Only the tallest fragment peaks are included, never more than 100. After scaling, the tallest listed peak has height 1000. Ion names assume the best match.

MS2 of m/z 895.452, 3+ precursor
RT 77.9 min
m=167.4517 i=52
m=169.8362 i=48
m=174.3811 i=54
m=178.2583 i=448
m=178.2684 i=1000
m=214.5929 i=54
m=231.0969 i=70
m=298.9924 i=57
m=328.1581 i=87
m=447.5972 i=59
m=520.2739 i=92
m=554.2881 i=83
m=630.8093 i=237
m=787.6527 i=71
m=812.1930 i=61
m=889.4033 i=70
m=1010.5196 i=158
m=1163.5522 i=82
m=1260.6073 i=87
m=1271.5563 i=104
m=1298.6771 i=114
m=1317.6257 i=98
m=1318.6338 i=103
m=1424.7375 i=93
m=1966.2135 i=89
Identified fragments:
| m/z | ion |
|---|---|
| 630.8093 | y11++ |
| 1010.5196 | b10 |
| 1318.6338 | y12 isotope |
| 1317.6257 | y12 |
| 1424.7375 | b14 |
| 1260.6073 | y11 |
| 554.2881 | b11++ |
| 1163.5522 | y10 |
Best candidate: KPPDDTTALAPLFGPPLESAFDEQK
Assignment confidence: tentative, 60%

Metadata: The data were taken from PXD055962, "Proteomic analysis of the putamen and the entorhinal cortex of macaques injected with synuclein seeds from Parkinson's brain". Recorded for this sample: organism: Papio (baboon). Digest: trypsin. Fragmentation: HCD; instrument: Orbitrap Fusion Lumos.